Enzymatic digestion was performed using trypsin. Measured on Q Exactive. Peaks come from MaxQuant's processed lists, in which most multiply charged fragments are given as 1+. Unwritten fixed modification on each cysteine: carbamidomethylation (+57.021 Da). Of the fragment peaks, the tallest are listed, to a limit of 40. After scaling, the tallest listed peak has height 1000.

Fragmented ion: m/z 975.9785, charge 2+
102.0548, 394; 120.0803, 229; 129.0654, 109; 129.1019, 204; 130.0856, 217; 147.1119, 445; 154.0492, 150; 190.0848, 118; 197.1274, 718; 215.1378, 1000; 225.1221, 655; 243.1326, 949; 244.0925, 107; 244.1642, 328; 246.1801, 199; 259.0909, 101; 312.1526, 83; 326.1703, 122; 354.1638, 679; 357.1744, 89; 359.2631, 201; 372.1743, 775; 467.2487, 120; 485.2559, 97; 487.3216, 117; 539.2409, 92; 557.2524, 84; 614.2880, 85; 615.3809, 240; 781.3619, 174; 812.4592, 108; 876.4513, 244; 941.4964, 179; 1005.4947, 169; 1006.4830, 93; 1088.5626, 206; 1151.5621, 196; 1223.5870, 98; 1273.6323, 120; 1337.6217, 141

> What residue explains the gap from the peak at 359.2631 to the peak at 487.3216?
The peaks are 128.0585 apart, matching glutamine (Q) with residue mass 128.0586.

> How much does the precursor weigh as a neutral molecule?
First m/z − 1.00728, then × 2: 1949.942 Da.

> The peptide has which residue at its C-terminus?
Lysine (K)

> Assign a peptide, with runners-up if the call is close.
{"EIELENAFENM[Oxidation]GAQLVK": "secure, 99%"}

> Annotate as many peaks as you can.
* 215.1378 = a(2)
* 243.1326 = b(2)
* 372.1743 = b(3)
* 354.1638 = b(3)-H2O
* 225.1221 = b(2)-H2O
* 147.1119 = y(1)
* 102.0548 = a(1)
* 876.4513 = y(8)
* 615.3809 = y(6)
* 120.0803 = immonium F
* 130.0856 = y(1)-NH3
* 1088.5626 = y(10)-CH4SO
* 129.1019 = y(1)-H2O
* 359.2631 = y(3)
* 246.1801 = y(2)
* 941.4964 = y(9)-CH4SO
* 781.3619 = b(7)-H2O
* 1005.4947 = y(9)
* 467.2487 = b(4)-H2O
* 487.3216 = y(4)
* 129.0654 = internal GA
* 812.4592 = y(8)-CH4SO
* 244.0925 = internal EN
* 485.2559 = b(4)
* 357.1744 = internal LEN

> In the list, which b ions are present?
b2, b3 and b4.

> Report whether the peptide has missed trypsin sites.
Zero.